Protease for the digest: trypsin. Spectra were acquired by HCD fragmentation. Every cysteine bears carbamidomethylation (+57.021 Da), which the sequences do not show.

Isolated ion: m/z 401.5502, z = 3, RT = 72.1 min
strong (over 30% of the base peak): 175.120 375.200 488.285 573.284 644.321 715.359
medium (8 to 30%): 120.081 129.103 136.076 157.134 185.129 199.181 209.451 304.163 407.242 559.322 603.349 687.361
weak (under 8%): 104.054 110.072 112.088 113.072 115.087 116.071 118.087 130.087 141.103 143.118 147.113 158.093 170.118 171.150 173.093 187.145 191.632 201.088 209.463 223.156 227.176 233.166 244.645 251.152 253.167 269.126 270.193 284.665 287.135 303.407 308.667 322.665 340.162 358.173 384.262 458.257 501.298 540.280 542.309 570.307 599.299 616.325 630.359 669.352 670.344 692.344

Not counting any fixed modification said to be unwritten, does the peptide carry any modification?
No.

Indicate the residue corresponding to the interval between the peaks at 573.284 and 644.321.
The residue matching the gap of 71.037 is alanine (A), residue mass 71.037.

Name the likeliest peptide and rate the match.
{"LRGMDAALAER": 0.99}

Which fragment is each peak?
y(1) at 175.120, y(2) at 304.163, y(3) at 375.200, y(4) at 488.285, y(4)++ at 244.645, y(5) at 559.322, y(6) at 630.359, b(2) at 270.193, b(4) at 458.257, b(5) at 573.284, b(6) at 644.321, b(6)++ at 322.665, b(7) at 715.359, y(1)-NH3 at 158.093, y(2)-NH3 at 287.135, y(3)-NH3 at 358.173, b(2)-NH3 at 253.167, a(6) at 616.325, a(7) at 687.361, AL-CO internal at 157.134, AE-CO internal at 173.093, AL internal at 185.129, AE internal at 201.088, imm(M) at 104.054, imm(R-NH3) at 112.088

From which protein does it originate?
MICOS complex subunit Mic60 (Mitofilin, P91928), residues 523 to 533.

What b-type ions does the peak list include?
b2, b4, b5, b6 and b7.